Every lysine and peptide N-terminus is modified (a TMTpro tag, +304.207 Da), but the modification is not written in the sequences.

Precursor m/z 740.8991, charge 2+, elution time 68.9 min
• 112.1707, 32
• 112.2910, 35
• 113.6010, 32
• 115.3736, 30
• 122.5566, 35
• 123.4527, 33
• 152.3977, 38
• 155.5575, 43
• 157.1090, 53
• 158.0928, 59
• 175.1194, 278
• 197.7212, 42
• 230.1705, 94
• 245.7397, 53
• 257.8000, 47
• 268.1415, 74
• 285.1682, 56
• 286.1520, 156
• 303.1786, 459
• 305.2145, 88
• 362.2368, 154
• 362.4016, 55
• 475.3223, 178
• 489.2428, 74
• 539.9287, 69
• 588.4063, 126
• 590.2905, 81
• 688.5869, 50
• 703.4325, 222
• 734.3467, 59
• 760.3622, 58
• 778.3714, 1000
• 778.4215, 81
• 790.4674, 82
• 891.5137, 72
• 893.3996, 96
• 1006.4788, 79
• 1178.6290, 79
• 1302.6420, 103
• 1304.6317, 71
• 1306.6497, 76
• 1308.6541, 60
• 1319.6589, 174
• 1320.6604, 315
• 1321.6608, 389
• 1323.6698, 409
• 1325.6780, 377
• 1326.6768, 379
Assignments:
y1 175.12
y2 303.18
y4 489.24
y5 590.29
y7 778.37
y8 893.40
y9 1006.48
b1 362.24
b2 475.32
b3 588.41
b4 703.43
b5 790.47
b6 891.51
b9 1178.63
y1-H2O 157.11
y1-NH3 158.09
y2-H2O 285.17
y2-NH3 286.15
y7-H2O 760.36
tag ion 305.21
Plausible peptides: {"GIIDSTTGEQR": "99%"}
Modifications: only the fixed ones; Chemical formula: C55[13C]7H106N16[15N]2O23; Monoisotopic mass: 1479.7854 Da; Share of listed intensity explained: 51%; Bonds covered: 9 of 10; Source protein: Calcium-transporting ATPase (Atp2b3, Q0VF55); Residues: 776-786; Protein's organism: Mus musculus; Residues the ladder does not order: G8-E9

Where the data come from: Origin (species): Mus musculus. The study asks whether chronic fluoxetine treatment in young adulthood changes the synaptic proteome of the cerebral cortex in the Ts65Dn Down syndrome mouse model compared with euploid littermates. Male trisomic and euploid mice received fluoxetine or water from 28 to 88 days of age (4 per group), and synaptic fractions were compared by multiplexed quantitative proteomics. Sample details: strain: Ts65Dn x B6C3F1 offspring; material: cerebral cortex synaptic fraction; extract: Triton-insoluble synaptic fraction. Peptides were produced with trypsin as the protease. Instrument of acquisition: Orbitrap Fusion.